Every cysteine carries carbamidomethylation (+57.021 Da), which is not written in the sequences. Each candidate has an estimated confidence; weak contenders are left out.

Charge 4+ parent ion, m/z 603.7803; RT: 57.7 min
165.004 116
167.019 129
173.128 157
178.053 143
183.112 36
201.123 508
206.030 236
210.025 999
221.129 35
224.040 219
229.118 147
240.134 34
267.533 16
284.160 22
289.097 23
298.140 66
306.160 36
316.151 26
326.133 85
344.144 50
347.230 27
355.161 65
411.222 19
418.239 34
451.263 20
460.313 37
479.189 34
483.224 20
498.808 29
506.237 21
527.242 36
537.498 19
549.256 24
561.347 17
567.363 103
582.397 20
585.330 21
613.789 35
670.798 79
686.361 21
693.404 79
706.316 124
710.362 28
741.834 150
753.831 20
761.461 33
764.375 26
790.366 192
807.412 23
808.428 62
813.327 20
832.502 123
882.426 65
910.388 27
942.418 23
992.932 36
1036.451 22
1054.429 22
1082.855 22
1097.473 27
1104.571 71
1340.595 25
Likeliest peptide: DLSLTSESPAADQCEDFKKDR 0.99
PTMs: only the fixed ones | Error: +0.4 ppm | Bond coverage: 10 of 20 | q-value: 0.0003 | Species: Salmo salar
Labelled peaks: a2 at 201.123 | y13²⁺ at 790.366 | y12²⁺ at 741.834 | b2 at 229.118 | y11²⁺ at 706.316 | y10²⁺ at 670.798 | y5 at 693.404 | b3-H2O at 298.140 | int(PAAD) at 355.161 | y6 at 808.428 | y13³⁺ at 527.242 | int(PAA) at 240.134 | y3 at 418.239 | b3 at 316.151 | y10 at 1340.595 | y8²⁺ at 549.256 | b4-H2O at 411.222

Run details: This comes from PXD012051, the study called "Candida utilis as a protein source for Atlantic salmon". Species sampled: Salmo salar. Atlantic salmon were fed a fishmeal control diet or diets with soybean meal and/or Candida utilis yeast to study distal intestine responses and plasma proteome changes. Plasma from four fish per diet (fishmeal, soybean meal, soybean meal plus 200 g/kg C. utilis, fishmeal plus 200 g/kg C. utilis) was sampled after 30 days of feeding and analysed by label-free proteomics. Recorded for this sample: material: blood plasma. Digestion: trypsin. The experiment used Q Exactive as its mass spectrometer.